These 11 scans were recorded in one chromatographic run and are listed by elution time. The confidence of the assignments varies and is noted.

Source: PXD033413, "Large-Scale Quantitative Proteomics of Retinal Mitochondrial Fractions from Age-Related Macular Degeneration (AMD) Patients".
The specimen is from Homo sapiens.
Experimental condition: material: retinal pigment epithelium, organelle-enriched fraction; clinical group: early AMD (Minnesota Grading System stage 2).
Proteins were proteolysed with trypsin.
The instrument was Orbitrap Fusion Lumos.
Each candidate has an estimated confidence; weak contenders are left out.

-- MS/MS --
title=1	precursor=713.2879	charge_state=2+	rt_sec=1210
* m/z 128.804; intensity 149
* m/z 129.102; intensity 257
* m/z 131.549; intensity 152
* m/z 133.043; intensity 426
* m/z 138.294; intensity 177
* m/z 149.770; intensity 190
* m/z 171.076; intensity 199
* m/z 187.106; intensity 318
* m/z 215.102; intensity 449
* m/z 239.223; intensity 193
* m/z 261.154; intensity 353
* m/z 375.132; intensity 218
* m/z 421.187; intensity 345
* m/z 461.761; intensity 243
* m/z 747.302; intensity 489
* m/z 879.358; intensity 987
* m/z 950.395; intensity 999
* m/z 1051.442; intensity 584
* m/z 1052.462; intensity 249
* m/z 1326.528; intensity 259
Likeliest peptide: VDC(cam)TANTNT(fo)C(cam)NK
Assignment confidence: 45%
Next best: VDC(cam)TANT(fo)NTC(cam)NK [45%]
Fragment annotation (top candidate): 950.395 (y8), 879.358 (y7), 1051.442 (y9), 747.302 (y6-H2O), 215.102 (b2), 133.043 (imm(C(cam))), 261.154 (y2), 421.187 (y3), 187.106 (a2), 129.102 (y1-H2O), 375.132 (b3)

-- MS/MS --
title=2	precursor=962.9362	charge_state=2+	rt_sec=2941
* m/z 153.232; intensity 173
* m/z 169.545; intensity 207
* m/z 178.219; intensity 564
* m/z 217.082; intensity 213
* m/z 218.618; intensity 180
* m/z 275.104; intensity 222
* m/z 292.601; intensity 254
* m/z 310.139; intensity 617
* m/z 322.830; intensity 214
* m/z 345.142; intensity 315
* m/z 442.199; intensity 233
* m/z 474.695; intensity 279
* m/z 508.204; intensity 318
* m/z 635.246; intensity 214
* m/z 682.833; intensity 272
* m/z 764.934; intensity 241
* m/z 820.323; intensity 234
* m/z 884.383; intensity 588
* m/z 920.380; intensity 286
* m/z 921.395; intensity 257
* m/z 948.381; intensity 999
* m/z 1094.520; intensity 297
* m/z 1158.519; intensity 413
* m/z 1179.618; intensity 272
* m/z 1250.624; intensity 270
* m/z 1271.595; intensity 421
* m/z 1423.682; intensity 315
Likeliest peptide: RSM(ox)DEANQPLLTDQYQ
Assignment confidence: 90%
Calculated monoisotopic mass: 1923.8633 Da; Intensity explained: 56%; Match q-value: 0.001; Specificity: one end was not made by the enzyme; Residues whose order the peaks leave open: R1-E5, A6-N7, P9-L10, T12-Q14, Y15-Q16
Fragment annotation: 948.381 (b8), 310.139 (y2), 884.383 (b8-CH4SO), 1271.595 (b11), 1158.519 (b10), 508.204 (int TDQY), 1423.682 (b13-CH4SO), 345.142 (int TDQ), 1094.520 (b10-CH4SO), 474.695 (b8++), 820.323 (b7), 635.246 (b5)

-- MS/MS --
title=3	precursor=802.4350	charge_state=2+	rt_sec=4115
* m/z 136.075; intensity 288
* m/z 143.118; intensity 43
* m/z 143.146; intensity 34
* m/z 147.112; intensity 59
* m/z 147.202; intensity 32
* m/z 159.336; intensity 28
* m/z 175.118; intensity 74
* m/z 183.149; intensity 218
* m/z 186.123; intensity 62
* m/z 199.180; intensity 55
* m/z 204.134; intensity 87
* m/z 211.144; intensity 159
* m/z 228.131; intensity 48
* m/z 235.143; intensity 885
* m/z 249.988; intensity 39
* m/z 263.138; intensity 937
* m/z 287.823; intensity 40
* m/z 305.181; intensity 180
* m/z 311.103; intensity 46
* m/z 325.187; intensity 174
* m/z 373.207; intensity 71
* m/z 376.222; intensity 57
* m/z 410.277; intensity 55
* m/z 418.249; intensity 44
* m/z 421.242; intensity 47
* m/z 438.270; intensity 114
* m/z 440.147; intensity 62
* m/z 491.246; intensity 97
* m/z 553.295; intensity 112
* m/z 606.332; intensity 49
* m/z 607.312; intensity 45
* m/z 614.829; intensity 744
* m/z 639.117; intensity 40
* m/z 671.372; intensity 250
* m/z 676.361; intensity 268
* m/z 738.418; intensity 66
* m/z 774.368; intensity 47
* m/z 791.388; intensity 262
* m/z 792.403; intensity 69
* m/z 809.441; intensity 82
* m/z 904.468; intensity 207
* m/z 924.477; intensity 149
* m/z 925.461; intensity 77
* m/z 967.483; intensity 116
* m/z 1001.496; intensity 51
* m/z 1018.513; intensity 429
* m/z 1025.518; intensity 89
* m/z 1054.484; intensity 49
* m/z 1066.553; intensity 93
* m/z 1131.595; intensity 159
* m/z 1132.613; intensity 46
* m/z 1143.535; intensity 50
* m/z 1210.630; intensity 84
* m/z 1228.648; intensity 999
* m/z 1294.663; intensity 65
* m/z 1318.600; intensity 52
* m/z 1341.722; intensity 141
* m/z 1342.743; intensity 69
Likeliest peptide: YVLPLNIDK(cam)ADTGK
Assignment confidence: 75%
Fragment annotation: 1228.648 (y11), 263.138 (b2), 235.143 (a2), 614.829 (y11++), 1018.513 (y9), 136.075 (imm(Y)), 676.361 (y6), 791.388 (y7), 671.372 (y12++), 183.149 (int LP-CO), 904.468 (y8), 305.181 (y3), 325.187 (int PLN), 211.144 (int LP), 1131.595 (y10), 1341.722 (y12), 438.270 (int LPLN), 553.295 (int PLNID), 491.246 (y5), 204.134 (y2), 1210.630 (y11-H2O), 186.123 (y2-H2O), 147.112 (y1), 376.222 (b3)

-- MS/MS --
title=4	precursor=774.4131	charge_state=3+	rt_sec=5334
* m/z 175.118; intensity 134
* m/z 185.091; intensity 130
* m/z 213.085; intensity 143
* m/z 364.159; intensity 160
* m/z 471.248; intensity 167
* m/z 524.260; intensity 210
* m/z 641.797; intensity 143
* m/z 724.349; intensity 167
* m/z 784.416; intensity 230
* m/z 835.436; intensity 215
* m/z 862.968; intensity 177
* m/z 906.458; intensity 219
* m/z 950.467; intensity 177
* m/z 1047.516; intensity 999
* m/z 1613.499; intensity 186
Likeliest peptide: KNLVTISYPSGIPDGQLQAYR with an M+1 precursor
Assignment confidence: 60%
Fragment annotation: 1047.516 (y9), 835.436 (y7), 524.260 (y9++), 950.467 (y8), 213.085 (int PD), 175.118 (y1), 185.091 (int PS)

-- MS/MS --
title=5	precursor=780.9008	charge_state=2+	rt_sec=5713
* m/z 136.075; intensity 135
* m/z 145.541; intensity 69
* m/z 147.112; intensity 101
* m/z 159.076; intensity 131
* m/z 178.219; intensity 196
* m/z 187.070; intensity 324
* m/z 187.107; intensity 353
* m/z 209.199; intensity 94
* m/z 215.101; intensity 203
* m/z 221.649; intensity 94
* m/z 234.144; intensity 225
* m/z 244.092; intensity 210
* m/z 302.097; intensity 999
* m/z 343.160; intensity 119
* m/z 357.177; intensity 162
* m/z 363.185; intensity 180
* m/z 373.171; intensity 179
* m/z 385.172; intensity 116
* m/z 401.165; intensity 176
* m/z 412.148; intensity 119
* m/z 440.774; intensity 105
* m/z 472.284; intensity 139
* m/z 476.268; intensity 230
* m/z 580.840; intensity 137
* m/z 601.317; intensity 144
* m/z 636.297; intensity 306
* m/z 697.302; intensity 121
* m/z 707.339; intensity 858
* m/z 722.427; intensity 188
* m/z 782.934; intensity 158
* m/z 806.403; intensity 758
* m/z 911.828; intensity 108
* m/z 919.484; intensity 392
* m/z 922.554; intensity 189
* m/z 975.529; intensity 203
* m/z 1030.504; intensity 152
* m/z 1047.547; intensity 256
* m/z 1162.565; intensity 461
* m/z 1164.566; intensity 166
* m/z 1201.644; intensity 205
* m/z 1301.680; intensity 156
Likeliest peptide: NELRQNTDLLESK with an M+1 precursor
Assignment confidence: 98%
Calculated monoisotopic mass: 1558.7951 Da; Intensity explained: 29%; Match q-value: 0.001; Residues whose order the peaks leave open: N1-E2, N6-L9
Fragment annotation: 707.339 (b12++), 919.484 (y8), 1047.547 (y9), 476.268 (y4), 234.144 (y2), 244.092 (b2), 363.185 (y3), 357.177 (b3), 1030.504 (y9-NH3), 147.112 (y1)

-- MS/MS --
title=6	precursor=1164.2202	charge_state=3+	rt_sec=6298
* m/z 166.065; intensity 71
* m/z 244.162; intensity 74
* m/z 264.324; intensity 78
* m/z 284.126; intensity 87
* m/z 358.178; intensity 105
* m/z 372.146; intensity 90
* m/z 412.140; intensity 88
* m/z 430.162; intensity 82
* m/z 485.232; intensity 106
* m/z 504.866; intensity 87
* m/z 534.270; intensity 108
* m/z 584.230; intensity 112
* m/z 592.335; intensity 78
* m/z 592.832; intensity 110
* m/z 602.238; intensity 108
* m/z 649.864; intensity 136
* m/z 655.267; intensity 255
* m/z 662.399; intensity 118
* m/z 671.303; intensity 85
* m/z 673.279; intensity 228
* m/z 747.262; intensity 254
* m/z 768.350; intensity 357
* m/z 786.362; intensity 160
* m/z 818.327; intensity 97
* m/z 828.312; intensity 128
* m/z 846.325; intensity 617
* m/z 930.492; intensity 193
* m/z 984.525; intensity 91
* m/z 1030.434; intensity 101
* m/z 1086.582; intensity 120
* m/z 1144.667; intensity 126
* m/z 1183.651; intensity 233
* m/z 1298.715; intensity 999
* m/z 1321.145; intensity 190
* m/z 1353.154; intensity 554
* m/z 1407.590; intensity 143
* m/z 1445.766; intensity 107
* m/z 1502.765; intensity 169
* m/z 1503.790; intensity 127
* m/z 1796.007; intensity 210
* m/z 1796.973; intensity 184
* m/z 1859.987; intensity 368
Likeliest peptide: ATEGGGEALPSGSEC(cam)EVPLM(ox)GFPGPGLQSPLHAKP
Assignment confidence: 85%
Next best: ATEGGGEALPSGSEC(cam)EVP(ox)LMGFPGPGLQSPLHAKP [5%]
Calculated monoisotopic mass: 3489.6545 Da; Intensity explained: 57%; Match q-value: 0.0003; Specificity: one end was not made by the enzyme; Residues whose order the peaks leave open: A1-E7, P10-V17, P18-G21, P23-S29, P30-A33, K34-P35
Fragment annotation (top candidate): 1298.715 (y13), 1353.154 (y26++), 1859.987 (y18), 768.350 (b9-H2O), 655.267 (b8-H2O), 1183.651 (y12-H2O), 673.279 (b8), 930.492 (y18++), 786.362 (b9), 649.864 (y13++), 662.399 (y6), 584.230 (b7-H2O), 592.832 (y12-NH3++), 602.238 (b7), 1445.766 (y14), 358.178 (int PLM(ox)), 284.126 (b3-H2O), 592.335 (y12-H2O++), 244.162 (y2)

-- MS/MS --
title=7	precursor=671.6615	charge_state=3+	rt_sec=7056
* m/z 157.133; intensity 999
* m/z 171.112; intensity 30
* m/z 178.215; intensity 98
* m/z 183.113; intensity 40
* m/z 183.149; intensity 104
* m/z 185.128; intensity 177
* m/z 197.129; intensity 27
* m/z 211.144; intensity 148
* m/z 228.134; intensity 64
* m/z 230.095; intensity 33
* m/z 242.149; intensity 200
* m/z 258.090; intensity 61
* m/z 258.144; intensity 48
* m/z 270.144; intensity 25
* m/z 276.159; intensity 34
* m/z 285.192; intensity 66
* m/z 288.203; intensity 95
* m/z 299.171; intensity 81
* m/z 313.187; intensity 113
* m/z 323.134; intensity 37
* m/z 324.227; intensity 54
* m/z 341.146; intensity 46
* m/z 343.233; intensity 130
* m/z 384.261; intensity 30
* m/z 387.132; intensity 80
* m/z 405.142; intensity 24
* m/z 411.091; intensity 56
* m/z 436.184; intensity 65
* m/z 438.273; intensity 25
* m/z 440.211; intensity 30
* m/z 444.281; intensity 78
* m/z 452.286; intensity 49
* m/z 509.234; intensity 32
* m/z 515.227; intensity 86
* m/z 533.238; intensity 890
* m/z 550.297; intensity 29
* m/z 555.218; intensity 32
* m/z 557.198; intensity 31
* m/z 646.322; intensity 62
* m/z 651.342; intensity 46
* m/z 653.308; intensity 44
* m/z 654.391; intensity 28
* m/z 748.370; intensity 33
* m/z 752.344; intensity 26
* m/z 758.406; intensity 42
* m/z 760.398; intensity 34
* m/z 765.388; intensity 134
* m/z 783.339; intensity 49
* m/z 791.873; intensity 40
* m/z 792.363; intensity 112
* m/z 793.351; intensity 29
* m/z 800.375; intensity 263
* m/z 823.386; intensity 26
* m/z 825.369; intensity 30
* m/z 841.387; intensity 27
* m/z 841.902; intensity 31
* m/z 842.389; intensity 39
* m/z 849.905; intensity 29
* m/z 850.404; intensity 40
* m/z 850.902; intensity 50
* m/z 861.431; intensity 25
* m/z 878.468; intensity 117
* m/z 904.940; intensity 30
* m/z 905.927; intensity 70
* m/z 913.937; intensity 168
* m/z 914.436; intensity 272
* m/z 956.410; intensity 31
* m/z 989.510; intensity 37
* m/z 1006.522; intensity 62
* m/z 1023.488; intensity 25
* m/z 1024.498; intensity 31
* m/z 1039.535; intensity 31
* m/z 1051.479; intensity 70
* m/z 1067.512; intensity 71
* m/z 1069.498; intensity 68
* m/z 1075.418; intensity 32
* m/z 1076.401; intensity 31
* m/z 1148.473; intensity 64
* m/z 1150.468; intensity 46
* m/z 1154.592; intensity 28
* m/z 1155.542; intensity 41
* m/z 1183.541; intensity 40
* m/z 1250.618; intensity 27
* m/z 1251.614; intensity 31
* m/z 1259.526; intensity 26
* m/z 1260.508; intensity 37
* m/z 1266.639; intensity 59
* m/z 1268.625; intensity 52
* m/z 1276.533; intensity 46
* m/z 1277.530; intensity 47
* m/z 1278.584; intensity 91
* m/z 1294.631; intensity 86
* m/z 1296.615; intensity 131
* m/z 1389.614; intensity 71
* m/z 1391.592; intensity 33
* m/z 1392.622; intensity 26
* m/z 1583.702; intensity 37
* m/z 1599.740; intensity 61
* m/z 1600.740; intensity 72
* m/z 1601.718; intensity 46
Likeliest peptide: AIGAVPLIQGEYMIPC(cam)EK, carrying an aluminium ion in place of three protons (+23.958 Da) at an undetermined site
Assignment confidence: 90%
Fragment annotation: 157.133 (a2), 533.238 (y4), 242.149 (b3), 185.128 (b2), 211.144 (int PL), 313.187 (b4), 792.363 (y13-H2O++), 183.149 (int PL-CO), 515.227 (y4-H2O), 299.171 (int IQG), 387.132 (int PC(cam)E), 905.927 (y16-H2O++), 285.192 (a4), 436.184 (y3), 228.134 (int GAV), 646.322 (y5), 258.090 (int PC(cam)), 324.227 (int PLI), 850.902 (y14++), 452.286 (int PLIQ), 258.144 (y2-H2O), 1601.718 (y13), 842.389 (y14-NH3++), 1260.508 (y10-H2O), 1583.702 (y13-H2O), 276.159 (y2), 230.095 (int PC(cam)-CO), 1391.592 (y11), 1075.418 (y8-H2O), 841.902 (y14-H2O++), 1076.401 (y8-NH3), 171.112 (int IG), 197.129 (int VP)

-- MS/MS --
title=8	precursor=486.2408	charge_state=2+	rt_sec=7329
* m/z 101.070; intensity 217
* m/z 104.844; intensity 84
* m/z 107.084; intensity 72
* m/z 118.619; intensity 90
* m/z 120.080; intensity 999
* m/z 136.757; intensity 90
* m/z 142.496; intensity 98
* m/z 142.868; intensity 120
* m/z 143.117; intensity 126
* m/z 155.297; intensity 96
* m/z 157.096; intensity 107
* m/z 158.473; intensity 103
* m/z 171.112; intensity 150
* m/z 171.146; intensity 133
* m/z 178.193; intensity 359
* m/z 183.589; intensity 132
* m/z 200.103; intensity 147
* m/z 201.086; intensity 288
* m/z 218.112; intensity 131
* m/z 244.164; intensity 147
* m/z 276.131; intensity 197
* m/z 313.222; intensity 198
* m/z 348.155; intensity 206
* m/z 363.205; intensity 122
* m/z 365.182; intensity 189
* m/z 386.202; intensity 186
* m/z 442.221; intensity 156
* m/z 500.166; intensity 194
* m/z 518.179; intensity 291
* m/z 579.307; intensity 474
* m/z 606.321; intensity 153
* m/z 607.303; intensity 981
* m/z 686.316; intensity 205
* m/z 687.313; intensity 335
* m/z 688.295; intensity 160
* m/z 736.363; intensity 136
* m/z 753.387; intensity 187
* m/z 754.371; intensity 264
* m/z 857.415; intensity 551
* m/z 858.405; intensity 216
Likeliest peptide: LGLGLEFQA and an aluminium ion in place of three protons (+23.958 Da), position not fixed by the fragments
Assignment confidence: 90%
Fragment annotation: 120.080 (imm(F)), 607.303 (b6), 579.307 (a6), 518.179 (y4), 201.086 (y2-NH3), 754.371 (b7), 101.070 (imm(Q)), 858.405 (y8), 348.155 (y3-NH3), 500.166 (y4-H2O), 365.182 (y3), 688.295 (y6), 171.112 (b2), 200.103 (y2-H2O), 736.363 (b7-H2O), 218.112 (y2), 143.117 (a2)

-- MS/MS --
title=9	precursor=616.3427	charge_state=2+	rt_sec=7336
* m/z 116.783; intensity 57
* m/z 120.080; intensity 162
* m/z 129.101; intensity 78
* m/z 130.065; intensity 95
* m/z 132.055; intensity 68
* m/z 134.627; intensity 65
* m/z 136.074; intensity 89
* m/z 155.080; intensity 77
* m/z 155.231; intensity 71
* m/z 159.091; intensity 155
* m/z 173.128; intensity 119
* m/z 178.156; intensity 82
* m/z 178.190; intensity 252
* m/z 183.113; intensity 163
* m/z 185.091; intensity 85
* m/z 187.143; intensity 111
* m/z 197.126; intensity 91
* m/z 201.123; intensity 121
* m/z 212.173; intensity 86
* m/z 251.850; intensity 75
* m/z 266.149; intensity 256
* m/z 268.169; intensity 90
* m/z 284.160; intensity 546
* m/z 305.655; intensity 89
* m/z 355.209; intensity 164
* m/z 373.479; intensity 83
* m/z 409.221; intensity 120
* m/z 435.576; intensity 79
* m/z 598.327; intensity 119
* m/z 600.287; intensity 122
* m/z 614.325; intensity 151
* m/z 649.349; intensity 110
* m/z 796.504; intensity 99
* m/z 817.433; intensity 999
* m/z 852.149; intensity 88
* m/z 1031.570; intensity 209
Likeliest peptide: VTTLPAFFHAK
Assignment confidence: 75%
Fragment annotation: 817.433 (y7), 284.160 (b3-H2O), 1031.570 (y9), 355.209 (y3), 183.113 (b2-H2O), 120.080 (imm(F)), 201.123 (b2), 409.221 (y7++), 173.128 (a2), 649.349 (y5), 129.101 (y1-H2O)

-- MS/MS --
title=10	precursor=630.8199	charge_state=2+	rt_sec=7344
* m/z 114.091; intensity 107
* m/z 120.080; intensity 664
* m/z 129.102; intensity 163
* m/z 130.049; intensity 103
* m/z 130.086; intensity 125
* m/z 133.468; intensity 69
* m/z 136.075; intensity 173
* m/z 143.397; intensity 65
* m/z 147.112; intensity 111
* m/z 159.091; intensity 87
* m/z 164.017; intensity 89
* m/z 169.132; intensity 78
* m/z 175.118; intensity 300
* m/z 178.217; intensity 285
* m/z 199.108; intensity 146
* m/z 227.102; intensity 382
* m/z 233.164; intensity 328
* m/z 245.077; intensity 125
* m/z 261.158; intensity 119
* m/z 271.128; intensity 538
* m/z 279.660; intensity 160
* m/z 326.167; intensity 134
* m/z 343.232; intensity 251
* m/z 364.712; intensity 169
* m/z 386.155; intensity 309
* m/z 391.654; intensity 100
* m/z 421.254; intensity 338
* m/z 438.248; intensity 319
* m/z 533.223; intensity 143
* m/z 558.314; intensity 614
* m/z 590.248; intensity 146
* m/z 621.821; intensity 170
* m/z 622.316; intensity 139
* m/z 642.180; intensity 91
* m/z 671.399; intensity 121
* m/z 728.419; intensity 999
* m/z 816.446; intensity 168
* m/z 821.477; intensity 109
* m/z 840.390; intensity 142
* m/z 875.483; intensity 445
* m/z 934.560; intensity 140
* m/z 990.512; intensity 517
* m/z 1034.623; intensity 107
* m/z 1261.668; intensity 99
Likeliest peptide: (fo)-IEDFGLHFVR
Assignment confidence: 90%
Calculated monoisotopic mass: 1259.6299 Da; Intensity explained: 63%; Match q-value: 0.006; Residues whose order the peaks leave open: I1-E2, F8-V9
Fragment annotation: 728.419 (y6), 120.080 (imm(F)), 558.314 (y4), 271.128 (b2), 990.512 (y8), 875.483 (y7), 421.254 (y3), 438.248 (y7++), 386.155 (b3), 175.118 (y1), 621.821 (precursor-H2O++), 364.712 (y6++), 590.248 (b5), 533.223 (b4), 840.390 (b7), 622.316 (precursor-NH3++), 245.077 (int ED), 671.399 (y5), 114.091 (a1)

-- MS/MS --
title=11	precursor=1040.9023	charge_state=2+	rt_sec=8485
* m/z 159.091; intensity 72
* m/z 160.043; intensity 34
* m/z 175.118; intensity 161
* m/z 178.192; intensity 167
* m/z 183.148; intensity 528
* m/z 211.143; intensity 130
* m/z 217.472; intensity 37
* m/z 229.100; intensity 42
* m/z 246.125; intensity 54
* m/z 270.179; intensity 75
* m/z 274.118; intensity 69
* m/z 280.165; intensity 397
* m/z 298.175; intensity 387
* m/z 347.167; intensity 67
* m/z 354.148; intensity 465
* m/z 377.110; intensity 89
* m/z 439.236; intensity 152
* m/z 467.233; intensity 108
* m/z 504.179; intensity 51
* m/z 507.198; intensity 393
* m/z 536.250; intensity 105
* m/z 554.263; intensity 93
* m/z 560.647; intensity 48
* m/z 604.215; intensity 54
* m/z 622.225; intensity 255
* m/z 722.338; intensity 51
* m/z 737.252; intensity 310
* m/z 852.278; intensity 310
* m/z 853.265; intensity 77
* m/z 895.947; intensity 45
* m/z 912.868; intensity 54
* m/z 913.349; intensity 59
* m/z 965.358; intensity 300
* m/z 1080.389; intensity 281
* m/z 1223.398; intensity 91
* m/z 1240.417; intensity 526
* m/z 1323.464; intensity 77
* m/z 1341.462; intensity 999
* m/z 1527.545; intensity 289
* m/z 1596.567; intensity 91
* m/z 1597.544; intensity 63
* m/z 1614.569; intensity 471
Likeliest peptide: C(pyrocam)IPISWTC(cam)DLDDDC(cam)GDR
Assignment confidence: 75%
Fragment annotation: 1341.462 (y11), 183.148 (int IP-CO), 1240.417 (y10), 1614.569 (y13), 354.148 (b3), 280.165 (int PIS-H2O), 507.198 (y4), 298.175 (int PIS), 737.252 (y6), 852.278 (y7), 965.358 (y8), 1527.545 (y12), 1080.389 (y9), 622.225 (y5), 175.118 (y1), 439.236 (a4), 211.143 (int IP), 467.233 (b4), 536.250 (b5-H2O), 554.263 (b5), 1223.398 (y10-NH3), 1596.567 (y13-H2O), 377.110 (int TC(cam)D), 1323.464 (y11-H2O), 159.091 (imm(W)), 274.118 (int SW), 347.167 (y3), 1597.544 (y13-NH3), 912.868 (y15++), 604.215 (y5-H2O), 246.125 (int SW-CO), 722.338 (b6-H2O), 504.179 (int C(cam)DLD), 229.100 (a2)